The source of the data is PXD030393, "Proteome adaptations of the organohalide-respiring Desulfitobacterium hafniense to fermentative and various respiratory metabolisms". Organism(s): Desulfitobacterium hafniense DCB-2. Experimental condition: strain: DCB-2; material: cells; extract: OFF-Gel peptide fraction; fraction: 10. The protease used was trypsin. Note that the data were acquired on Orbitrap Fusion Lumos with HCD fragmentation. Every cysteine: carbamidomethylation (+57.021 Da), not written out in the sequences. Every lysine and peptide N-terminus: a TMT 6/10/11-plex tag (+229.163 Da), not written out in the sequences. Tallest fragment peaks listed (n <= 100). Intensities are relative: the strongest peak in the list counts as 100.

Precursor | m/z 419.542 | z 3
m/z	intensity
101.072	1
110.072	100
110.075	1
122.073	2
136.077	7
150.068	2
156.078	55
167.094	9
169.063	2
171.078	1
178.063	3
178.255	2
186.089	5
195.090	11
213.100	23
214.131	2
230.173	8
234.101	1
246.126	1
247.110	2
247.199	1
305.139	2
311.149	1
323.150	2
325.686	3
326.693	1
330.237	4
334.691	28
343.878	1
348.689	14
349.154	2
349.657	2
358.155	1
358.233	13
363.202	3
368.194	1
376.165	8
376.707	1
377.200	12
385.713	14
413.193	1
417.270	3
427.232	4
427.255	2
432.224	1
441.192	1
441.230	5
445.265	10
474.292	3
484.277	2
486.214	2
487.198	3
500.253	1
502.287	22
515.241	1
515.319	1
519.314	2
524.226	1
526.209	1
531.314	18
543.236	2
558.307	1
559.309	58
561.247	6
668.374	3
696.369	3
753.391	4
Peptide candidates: {"QSGGHGQYGH": 0.99}
Mods: only the fixed ones
Calculated mass: 1255.5897 Da
Explained intensity: 80%
Bond coverage: 9 of 9
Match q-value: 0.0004
Protein: Elongation factor G (Dhaf_2972, B8FYS2)
Protein positions: 477-486
Peptide ends: one end was not made by the enzyme
Peak assignments: y1 at 156.078 | y2 at 213.100 | y3 at 376.165 | y5 at 561.247 | y6++ at 349.657 | b1 at 358.233 | b2 at 445.265 | b3 at 502.287 | b4 at 559.309 | b5 at 696.369 | b5++ at 348.689 | b6 at 753.391 | b6++ at 377.200 | b7++ at 441.230 | y2-H2O at 195.090 | y3-H2O at 358.155 | y4-H2O at 486.214 | y4-NH3 at 487.198 | y9-H2O++ at 441.192 | b2-H2O at 427.255 | b3-H2O at 484.277 | b6-H2O++ at 368.194 | b7-H2O++ at 432.224 | a1 at 330.237 | a2 at 417.270 | a3 at 474.292 | a4 at 531.314 | a5 at 668.374 | internal-GQ at 186.089 | internal-HGQ at 323.150 | internal-GQY at 349.154 | immonium Q at 101.072 | immonium H at 110.072 | immonium Y at 136.077 | cleaved tag at 230.173